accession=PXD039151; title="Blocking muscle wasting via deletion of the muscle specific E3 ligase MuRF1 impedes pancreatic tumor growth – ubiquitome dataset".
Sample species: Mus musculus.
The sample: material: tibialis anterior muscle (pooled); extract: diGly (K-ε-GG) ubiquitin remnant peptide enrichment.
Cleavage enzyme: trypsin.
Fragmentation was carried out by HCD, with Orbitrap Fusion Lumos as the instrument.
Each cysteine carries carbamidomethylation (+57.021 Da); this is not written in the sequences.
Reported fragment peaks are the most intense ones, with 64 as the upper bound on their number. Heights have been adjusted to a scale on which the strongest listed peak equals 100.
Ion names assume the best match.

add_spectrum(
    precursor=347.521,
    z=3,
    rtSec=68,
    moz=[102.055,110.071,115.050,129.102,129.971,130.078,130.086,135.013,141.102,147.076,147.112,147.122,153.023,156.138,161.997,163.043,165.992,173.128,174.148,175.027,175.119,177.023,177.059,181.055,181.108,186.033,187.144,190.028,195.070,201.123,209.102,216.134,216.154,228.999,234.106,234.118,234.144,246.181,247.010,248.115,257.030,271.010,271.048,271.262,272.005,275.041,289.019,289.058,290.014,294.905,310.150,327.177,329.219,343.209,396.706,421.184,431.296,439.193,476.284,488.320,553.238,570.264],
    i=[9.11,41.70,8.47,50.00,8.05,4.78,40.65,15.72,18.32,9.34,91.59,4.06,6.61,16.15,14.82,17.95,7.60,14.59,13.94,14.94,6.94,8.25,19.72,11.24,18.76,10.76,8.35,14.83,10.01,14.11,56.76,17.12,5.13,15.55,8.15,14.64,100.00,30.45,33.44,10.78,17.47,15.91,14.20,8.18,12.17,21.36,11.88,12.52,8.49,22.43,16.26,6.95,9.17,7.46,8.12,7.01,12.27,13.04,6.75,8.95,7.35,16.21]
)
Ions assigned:
| m/z | ion |
|---|---|
| 147.112 | y1 |
| 246.181 | y2 |
| 488.320 | y3 |
| 209.102 | b2 |
| 310.150 | b3 |
| 439.193 | b4 |
| 553.238 | b5 |
| 129.102 | y1-H2O |
| 130.086 | y1-NH3 |
| 421.184 | b4-H2O |
| 181.108 | a2 |
| 102.055 | immonium E |
| 110.071 | immonium H |
Hits:
* HATENK(+114.04)VK (confidence 99%)
Modifications: a diglycine remnant of ubiquitin on K6
Molecular formula: C43H73N15O15
Theoretical neutral mass: 1039.5411 Da
Intensity explained: 36%
Backbone bonds with an ion: 6 of 7
Order not shown by the fragments: H1-A2